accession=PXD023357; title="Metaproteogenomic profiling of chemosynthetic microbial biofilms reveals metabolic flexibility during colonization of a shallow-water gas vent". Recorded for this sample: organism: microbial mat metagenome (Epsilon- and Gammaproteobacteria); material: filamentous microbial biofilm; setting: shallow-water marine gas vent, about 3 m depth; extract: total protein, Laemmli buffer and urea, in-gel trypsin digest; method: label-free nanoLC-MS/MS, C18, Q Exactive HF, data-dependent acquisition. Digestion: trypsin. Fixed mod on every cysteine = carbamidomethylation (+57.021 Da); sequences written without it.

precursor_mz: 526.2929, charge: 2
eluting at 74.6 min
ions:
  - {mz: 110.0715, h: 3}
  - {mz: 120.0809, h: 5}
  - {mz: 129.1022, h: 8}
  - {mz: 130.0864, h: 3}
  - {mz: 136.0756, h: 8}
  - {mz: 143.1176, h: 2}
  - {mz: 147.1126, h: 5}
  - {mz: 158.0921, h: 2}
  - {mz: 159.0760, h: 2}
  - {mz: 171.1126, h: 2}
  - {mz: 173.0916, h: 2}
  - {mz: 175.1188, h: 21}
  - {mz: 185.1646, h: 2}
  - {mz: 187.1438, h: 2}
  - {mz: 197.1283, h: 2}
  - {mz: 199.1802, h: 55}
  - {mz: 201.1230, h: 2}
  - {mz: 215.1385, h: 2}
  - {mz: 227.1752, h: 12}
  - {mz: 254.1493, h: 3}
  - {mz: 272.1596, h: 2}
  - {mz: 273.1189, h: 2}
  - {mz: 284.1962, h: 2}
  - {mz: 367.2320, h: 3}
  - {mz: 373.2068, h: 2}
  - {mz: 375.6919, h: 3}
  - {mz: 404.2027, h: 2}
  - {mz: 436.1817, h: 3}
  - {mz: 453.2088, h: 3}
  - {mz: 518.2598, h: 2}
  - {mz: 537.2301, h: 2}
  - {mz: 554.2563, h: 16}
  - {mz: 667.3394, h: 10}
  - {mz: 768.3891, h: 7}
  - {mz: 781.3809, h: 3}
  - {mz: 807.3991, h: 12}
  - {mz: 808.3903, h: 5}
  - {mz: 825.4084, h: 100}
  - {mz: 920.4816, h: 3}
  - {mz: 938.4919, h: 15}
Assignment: IIGTITYDR
Confidence in the match: very strong, 99%
Molecular formula: C47H78N12O15; Calculated monoisotopic mass: 1050.5710 Da; Precursor error: +0.3 ppm; Backbone bonds with an ion: 7 of 8; Stretches of unproven order: Y7-D8
Fragment ions:
m/z 136.08: imm. Y
m/z 143.12: IG-CO internal
m/z 158.09: y1-NH3
m/z 159.08: GT internal
m/z 171.11: IG internal
m/z 175.12: y1
m/z 187.14: TI-CO internal
m/z 197.13: TI-H2O internal
m/z 199.18: a2
m/z 215.14: TI internal
m/z 227.18: b2
m/z 254.15: IGT-H2O internal
m/z 272.16: IGT internal
m/z 273.12: y2-NH3
m/z 284.20: b3
m/z 367.23: b4-H2O
m/z 373.21: GTIT internal
m/z 375.69: y6-H2O 2+
m/z 404.20: y7-H2O 2+
m/z 436.18: y3-NH3
m/z 453.21: y3
m/z 537.23: y4-NH3
m/z 554.26: y4
m/z 667.34: y5
m/z 768.39: y6
m/z 807.40: y7-H2O
m/z 808.39: y7-NH3
m/z 825.41: y7
m/z 920.48: y8-H2O
m/z 938.49: y8